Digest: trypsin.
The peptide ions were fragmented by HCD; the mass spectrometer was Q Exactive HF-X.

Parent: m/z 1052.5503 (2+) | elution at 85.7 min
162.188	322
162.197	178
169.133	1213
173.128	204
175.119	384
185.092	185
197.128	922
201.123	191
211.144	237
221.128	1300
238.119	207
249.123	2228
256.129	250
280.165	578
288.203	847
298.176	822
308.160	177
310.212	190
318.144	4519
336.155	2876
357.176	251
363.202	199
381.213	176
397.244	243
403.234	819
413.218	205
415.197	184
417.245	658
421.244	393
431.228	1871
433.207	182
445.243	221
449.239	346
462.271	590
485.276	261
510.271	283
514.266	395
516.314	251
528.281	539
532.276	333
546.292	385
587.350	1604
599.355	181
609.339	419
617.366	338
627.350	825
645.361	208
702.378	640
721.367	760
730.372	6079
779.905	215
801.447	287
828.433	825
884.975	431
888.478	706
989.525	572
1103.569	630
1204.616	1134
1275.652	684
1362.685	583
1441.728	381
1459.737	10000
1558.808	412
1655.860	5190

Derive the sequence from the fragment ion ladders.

The 2+ precursor ion, m/z 1052.5503, has neutral mass 2103.086 Da.

With water plus a proton (19.018) as the starting point, the y ladder from the C-terminus reads:
y1 175.119: +156.101 = R
y2 288.203: +113.084 = L/I
y3 417.245: +129.042 = E
y4 516.314: +99.069 = V
y5 587.350: +71.036 = A
y6 702.378: +115.028 = D
y7 801.447: +99.069 = V
y8 888.478: +87.031 = S
y9 989.525: +101.047 = T
y10 1103.569: +114.044 = N
y11 1204.616: +101.047 = T
y12 1275.652: +71.036 = A
y13 1362.685: +87.033 = S
y14 1459.737: +97.052 = P
y15 1558.808: +99.071 = V
y16 1655.860: +97.052 = P
Gap from the last y ion to MH+: 448.23 = a gap of unknown composition

b ladder, starting at 1.007 for a proton, read from the N-terminus:
b2 249.123: +248.116 = a gap that fits F + T (order open)
b3 336.155: +87.032 = S
b4 449.239: +113.084 = L/I
b5 546.292: +97.053 = P
b6 645.361: +99.069 = V

Together the steps give [248.116 Da]SLPVPSATNTSVDAVELR, with each open stretch written as its mass. Read L as L or I.

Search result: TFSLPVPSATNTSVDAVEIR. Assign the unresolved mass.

248.116 = TF (calculated 248.116)
Total: 2103.085 Da calculated, 2103.086 Da from the precursor.

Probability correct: 99%
Ions assigned: y14 at 1459.737; y14^2 at 730.372; y16 at 1655.860; b3-H2O at 318.144; b3 at 336.155; b2 at 249.123; b4-H2O at 431.228; y5 at 587.350; a2 at 221.128; int PV-CO at 169.133; y11 at 1204.616; int PV at 197.128; y2 at 288.203; b6-H2O at 627.350; y16^2 at 828.433; int SLP at 298.176; y14-H2O^2 at 721.367; y8 at 888.478; y12 at 1275.652; y3 at 417.245; y6 at 702.378; y10 at 1103.569; y13 at 1362.685; int SLP-H2O at 280.165; y9 at 989.525; b5-H2O at 528.281; y17^2 at 884.975; y15 at 1558.808; a4 at 421.244; b5 at 546.292; y1 at 175.119; y14-H2O at 1441.728; b4 at 449.239; a6 at 617.366; y7 at 801.447; y4 at 516.314; int PSAT at 357.176; int PSA at 256.129; int SLPV at 397.244; int LP at 211.144; int FSLP at 445.243; y15^2 at 779.905; b6 at 645.361; int PSA-H2O at 238.119; int SL-CO at 173.128; int SL at 201.123; int LPV at 310.212; int PS at 185.092; a3 at 308.160; int PVPS at 381.213